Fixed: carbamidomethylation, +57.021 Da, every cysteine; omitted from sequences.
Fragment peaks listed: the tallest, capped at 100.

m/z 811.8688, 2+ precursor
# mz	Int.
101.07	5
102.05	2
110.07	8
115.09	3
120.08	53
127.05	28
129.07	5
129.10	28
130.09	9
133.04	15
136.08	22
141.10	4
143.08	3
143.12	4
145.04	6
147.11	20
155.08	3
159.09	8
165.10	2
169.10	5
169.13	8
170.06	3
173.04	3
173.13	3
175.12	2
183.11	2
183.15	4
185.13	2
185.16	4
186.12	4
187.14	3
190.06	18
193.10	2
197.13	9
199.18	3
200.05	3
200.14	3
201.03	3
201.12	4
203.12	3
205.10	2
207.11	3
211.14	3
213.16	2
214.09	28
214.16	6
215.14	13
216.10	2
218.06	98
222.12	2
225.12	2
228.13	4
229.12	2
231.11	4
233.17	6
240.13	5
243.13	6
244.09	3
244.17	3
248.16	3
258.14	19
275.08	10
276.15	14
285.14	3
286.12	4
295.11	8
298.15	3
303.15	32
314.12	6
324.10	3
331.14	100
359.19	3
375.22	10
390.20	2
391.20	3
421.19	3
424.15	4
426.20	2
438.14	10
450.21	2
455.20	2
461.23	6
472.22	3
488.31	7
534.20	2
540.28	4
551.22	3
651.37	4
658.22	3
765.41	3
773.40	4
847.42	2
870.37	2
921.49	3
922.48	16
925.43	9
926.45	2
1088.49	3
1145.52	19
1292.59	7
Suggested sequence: CGIFGYCNYLVEK, probability 99%
Modifications: only the fixed ones; Elemental formula: C73H107N17O21S2; Precursor error: -2.4 ppm; Bonds covered: 11 of 12
Assignments:
ion	m/z
y(1) +K	147.11
y(2) +E	276.15
y(3) +V	375.22
y(4) +L	488.31
y(5) +Y	651.37
y(6) +N	765.41
y(7) +C	925.43
y(8) +Y	1088.49
y(9) +G	1145.52
y(10) +F	1292.59
b(2) +CG	218.06
b(3) +I	331.14
y(1)-H2O	129.10
y(1)-NH3	130.09
y(2)-H2O	258.14
b(2)-H2O	200.05
a(1)	133.04
a(2)	190.06
a(3)	303.15
internal-LV-CO	185.16
internal-VE-CO	201.12
internal-FG	205.10
internal-LV	213.16
internal-VE	229.12
internal-CN	275.08
internal-YC	324.10
internal-NYL	391.20
internal-YCN	438.14
imm E	102.05
imm F	120.08
imm Y	136.08

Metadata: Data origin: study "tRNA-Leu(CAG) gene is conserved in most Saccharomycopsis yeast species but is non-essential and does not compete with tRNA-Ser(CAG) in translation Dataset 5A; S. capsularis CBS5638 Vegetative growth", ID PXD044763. This one is from Saccharomycopsis capsularis. Proteins were cut into peptides with trypsin. Acquired on Q Exactive. The peak lists were processed by MaxQuant, which moves fragments of known charge to their 1+ m/z.